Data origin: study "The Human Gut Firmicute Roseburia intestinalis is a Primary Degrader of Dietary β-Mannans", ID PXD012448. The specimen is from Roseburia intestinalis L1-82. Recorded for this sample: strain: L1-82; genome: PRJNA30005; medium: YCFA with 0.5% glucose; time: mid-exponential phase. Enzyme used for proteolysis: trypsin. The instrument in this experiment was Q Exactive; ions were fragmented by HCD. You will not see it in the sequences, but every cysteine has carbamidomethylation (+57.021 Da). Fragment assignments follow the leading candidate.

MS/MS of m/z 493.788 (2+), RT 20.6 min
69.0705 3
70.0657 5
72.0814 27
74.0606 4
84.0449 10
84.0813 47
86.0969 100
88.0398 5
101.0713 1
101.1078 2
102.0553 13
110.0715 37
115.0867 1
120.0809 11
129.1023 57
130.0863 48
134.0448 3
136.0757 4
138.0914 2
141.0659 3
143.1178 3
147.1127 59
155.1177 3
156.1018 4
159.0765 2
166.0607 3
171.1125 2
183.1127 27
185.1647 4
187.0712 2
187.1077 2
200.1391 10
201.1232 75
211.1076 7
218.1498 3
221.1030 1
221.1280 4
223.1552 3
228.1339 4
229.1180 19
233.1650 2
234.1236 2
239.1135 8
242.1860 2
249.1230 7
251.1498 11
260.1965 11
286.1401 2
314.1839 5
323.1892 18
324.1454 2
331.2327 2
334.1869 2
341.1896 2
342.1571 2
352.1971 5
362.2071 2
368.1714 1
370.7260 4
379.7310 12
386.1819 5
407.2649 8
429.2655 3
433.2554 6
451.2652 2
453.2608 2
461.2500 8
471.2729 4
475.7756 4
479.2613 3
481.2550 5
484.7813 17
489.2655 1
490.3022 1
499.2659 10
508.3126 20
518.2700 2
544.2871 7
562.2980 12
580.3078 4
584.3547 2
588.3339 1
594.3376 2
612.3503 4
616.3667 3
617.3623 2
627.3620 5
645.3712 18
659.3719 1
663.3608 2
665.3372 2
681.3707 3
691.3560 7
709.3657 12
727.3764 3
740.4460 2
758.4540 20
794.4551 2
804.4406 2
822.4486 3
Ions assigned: {"y_1 +K": 147.11, "y_2 +I": 260.20, "y_3 +F": 407.26, "y_4 +T": 508.31, "y_5 +H": 645.37, "y_5^2+": 323.19, "y_6 +L": 758.45, "y_6^2+": 379.73, "y_7^2+ +V": 429.27, "b_2 +EV": 229.12, "b_4 +LH": 479.26, "b_5 +T": 580.31, "b_6 +F": 727.38, "y_1-18": 129.10, "y_1-17": 130.09, "y_2-18": 242.19, "y_4-18": 490.30, "y_5-18": 627.36, "y_5-18^2+": 314.18, "y_6-18": 740.45, "y_6-18^2+": 370.73, "b_2-18": 211.11, "b_4-18": 461.25, "b_5-18": 562.30, "b_6-18": 709.37, "b_7-18": 822.45, "a_1": 102.06, "a_2": 201.12, "a_4": 451.27, "p-18^2+": 484.78, "int(HT-18)": 221.10, "int(TF-28)": 221.13, "int(LH-28)": 223.16, "int(HT)": 239.11, "int(TF)": 249.12, "int(LH)": 251.15, "int(LHT-18)": 334.19, "int(LHT)": 352.20, "int(TFI)": 362.21, "int(HTF-18)": 368.17, "int(HTF)": 386.18, "int(LHTF)": 499.27, "Imm-V": 72.08, "Imm-T": 74.06, "Imm-E-18": 84.04, "Imm-K-17": 84.08, "Imm-L/I": 86.10, "Imm-K": 101.11, "Imm-H": 110.07, "Imm-F": 120.08}
Sequence: EVLHTFIK - very high, 99%
Modified residues: none | Theoretical neutral mass: 985.5597 Da | Intensity explained: 81% | Bonds covered: 7 of 7 | Order not shown by the fragments: none